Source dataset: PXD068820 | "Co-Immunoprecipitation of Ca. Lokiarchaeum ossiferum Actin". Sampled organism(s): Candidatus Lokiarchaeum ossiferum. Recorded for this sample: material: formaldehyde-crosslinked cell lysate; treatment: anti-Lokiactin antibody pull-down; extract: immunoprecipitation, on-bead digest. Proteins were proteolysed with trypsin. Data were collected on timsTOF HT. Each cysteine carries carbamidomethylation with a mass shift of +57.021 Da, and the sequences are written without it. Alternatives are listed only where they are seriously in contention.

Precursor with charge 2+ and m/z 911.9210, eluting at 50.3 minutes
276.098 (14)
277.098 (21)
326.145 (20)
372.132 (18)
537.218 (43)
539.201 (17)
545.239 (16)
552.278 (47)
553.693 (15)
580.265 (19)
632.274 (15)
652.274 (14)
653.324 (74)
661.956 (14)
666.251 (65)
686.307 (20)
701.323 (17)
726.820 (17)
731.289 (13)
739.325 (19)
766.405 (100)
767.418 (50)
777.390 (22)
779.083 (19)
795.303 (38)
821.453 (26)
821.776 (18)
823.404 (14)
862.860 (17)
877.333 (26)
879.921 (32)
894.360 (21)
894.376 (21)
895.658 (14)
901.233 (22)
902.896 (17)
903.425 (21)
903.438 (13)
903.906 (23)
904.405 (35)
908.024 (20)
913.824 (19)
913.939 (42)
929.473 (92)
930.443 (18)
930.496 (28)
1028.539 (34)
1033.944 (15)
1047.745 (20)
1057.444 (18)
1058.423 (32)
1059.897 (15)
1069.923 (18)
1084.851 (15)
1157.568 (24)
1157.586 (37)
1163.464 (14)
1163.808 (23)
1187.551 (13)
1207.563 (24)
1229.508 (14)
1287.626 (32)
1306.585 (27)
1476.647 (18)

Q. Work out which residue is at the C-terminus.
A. Arginine (R)

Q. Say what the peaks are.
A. y4 = 552.278 | y5 = 653.324 | y6 = 766.405 | y7 = 929.473 | y8 = 1028.539 | y9 = 1157.586 | b2 = 276.098 | b4 = 537.218 | b5 = 666.251 | b6 = 795.303 | b7 = 894.360 | b8 = 1057.444 | b3-CH4SO = 326.145 | b3-H2O = 372.132 | b7-NH3 = 877.333 | b10-CH4SO = 1207.563 | p-CH4SO++ = 879.921

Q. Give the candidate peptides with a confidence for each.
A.
1) M[Oxidation]QNFEEVYLTDYVR [high]

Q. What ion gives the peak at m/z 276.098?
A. At m/z 276.098: b2, corresponding to the first 2 residues (MQ), charge 1+.